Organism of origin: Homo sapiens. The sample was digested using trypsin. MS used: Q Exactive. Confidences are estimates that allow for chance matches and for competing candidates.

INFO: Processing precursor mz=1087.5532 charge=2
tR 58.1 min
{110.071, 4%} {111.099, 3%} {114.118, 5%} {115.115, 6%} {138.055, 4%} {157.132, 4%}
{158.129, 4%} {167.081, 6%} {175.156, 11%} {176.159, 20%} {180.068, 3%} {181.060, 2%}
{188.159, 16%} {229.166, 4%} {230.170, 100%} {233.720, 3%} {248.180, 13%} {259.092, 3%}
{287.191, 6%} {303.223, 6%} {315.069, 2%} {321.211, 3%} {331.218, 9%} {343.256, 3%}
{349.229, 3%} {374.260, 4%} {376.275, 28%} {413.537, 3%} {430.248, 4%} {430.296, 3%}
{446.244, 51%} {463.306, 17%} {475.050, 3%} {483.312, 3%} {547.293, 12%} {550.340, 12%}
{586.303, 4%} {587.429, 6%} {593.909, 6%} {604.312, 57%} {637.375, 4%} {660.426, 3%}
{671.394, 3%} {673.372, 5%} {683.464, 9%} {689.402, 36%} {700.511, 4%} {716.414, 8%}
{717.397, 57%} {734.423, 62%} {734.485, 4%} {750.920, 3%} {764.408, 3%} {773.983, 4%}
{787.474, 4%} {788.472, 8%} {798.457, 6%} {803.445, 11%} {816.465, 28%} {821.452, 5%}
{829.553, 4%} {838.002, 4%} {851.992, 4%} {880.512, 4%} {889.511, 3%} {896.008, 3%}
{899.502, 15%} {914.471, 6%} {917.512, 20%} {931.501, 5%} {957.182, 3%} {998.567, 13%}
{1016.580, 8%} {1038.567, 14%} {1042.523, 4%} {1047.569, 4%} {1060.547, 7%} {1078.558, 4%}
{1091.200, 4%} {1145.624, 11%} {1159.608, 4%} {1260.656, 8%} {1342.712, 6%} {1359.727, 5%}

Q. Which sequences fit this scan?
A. (tmt)-TDTGIVTVEQS(ph)PSSSK(tmt) (confident)

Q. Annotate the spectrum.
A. 230.170 = intact tag | 734.423 = y5 | 717.397 = b5 | 604.312 = b4 | 446.244 = b2 | 689.402 = a5 | 816.465 = b6 | 376.275 = y1 | 917.512 = b7 | 463.306 = y2 | 899.502 = b7-H2O | 1038.567 = parent-H3PO4++ | 998.567 = b8-H2O | 547.293 = b3 | 550.340 = y3 | 803.445 = y6-H3PO4 | 1145.624 = b9 | 331.218 = b1 | 716.414 = y5-H2O | 1260.656 = y10-H3PO4 | 1016.580 = b8 | 788.472 = a6 | 1060.547 = y8-H3PO4 | 798.457 = b6-H2O | 1342.712 = b11-H3PO4 | 303.223 = a1 | 931.501 = y7-H3PO4 | 1359.727 = y11-H3PO4 | 637.375 = y4 | 586.303 = b4-H2O | 1159.608 = y9-H3PO4

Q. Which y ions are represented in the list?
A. y1, y2, y3, y4 and y5.

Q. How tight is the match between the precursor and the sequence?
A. The computed m/z is 1087.5533; the error is therefore -0.1 ppm.

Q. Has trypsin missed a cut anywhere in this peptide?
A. No missed sites.